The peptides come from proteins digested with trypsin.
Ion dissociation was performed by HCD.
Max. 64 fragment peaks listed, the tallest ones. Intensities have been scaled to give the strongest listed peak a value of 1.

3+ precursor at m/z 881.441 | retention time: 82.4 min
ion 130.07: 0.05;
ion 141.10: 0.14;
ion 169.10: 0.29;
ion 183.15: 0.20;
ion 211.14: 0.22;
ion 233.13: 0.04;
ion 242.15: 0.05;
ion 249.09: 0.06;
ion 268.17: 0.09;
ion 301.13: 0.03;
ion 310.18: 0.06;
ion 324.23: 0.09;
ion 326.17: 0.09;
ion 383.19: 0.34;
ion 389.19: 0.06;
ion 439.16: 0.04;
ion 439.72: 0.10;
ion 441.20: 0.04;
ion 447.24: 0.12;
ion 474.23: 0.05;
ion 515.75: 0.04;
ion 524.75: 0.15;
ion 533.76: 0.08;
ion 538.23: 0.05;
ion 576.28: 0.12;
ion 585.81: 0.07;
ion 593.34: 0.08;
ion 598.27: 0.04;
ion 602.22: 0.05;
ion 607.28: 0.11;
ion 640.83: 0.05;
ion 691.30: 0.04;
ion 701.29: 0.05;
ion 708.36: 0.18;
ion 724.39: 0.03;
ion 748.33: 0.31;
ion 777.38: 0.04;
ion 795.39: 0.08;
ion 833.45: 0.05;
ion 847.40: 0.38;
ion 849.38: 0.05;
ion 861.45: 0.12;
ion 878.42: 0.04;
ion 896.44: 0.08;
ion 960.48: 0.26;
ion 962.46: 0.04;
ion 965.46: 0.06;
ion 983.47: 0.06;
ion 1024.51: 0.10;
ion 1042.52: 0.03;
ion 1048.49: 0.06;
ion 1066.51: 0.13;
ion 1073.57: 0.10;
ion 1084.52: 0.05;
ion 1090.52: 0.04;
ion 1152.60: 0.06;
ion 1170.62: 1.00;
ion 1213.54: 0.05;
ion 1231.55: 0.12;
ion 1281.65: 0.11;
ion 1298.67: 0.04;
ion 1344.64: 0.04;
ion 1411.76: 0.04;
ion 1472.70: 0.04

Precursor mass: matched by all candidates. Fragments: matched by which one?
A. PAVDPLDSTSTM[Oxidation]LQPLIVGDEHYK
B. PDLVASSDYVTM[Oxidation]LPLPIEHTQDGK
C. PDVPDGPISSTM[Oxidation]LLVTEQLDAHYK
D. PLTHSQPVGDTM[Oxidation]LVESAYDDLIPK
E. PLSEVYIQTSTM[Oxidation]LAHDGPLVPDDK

The answer is PAVDPLDSTSTM[Oxidation]LQPLIVGDEHYK, option A. b and y ions matched in the spectrum: 24 for A, 2 for B, 6 for C, 1 for D and 2 for E.

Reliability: 0.99
Fragment matches:
141.10,a2
169.10,b2
183.15,internal PL-CO
211.14,internal PL
242.15,internal LQ
249.09,internal TM[Oxidation]
268.17,b3
301.13,internal HY
310.18,y2
324.23,internal PLI
326.17,internal DPL
383.19,b4
389.19,internal M[Oxidation]LQ
439.16,internal GDEH
441.20,internal DPLD
447.24,y3
576.28,y4
585.81,y10++
593.34,b6
640.83,y11-H2O++
691.30,y5
708.36,b7
748.33,y6
777.38,b8-H2O
795.39,b8
847.40,y7
878.42,b9-H2O
896.44,b9
960.48,y8
965.46,b10-H2O
983.47,b10
1066.51,b11-H2O
1073.57,y9
1084.52,b11
1152.60,y10-H2O
1170.62,y10
1213.54,b12-H2O
1231.55,b12
1281.65,y11-NH3
1298.67,y11
1344.64,b13
1411.76,y12
1472.70,b14